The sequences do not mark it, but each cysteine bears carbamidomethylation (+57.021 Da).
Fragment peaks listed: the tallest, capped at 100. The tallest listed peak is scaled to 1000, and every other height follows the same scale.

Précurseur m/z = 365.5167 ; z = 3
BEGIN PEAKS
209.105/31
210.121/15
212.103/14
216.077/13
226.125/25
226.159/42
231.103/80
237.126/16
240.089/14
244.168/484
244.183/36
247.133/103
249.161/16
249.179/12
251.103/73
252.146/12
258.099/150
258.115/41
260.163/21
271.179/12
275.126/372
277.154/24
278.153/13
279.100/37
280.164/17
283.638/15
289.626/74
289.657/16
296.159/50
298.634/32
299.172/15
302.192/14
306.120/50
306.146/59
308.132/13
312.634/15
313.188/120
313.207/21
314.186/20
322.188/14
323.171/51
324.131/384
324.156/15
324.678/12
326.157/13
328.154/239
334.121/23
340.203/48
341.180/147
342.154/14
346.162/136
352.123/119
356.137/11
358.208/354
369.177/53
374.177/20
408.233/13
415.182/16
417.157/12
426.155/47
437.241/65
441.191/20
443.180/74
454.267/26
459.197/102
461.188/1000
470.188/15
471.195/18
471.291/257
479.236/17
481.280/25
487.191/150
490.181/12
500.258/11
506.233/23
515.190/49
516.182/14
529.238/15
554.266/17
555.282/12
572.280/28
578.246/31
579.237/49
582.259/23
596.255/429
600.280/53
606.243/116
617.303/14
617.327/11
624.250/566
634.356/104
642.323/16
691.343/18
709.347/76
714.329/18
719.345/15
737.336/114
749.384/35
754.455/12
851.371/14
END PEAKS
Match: HHADYLNPK
Posterior probability: 99%
Precursor mass error: -2.0 ppm
Explained intensity: 71%
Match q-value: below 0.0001
Source protein: L-2,4-diaminobutyrate decarboxylase (SAMN02927916_1257, A0ABY0LIP7)
Residues: 348-356
Precursor neutral mass: 1093.528 Da
Stretches of unproven order: P8-K9
Assignments:
209.105,HA internal
212.103,NP internal
231.103,b4++
244.168,y2+
247.133,a2+
249.161,YL-CO internal
275.126,b2+
277.154,YL internal
312.634,b5++
324.131,HAD internal
328.154,b3-H2O+
341.180,y3-NH3+
346.162,b3+
358.208,y3+
369.177,b6++
443.180,b4-H2O+
454.267,y4-NH3+
461.188,b4+
471.291,y4+
479.236,y8++
487.191,HADY internal
596.255,a5+
606.243,b5-H2O+
617.327,y5-NH3+
624.250,b5+
634.356,y5+
737.336,b6+
749.384,y6+
851.371,b7+

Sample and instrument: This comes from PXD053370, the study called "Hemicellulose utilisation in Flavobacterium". Source species: Flavobacterium sp. F52. The sample: strain: DSM2064 (UW101); material: whole cells; medium: minimal A medium with xyloglucan. The protease here was trypsin. Which instrument? Orbitrap Fusion.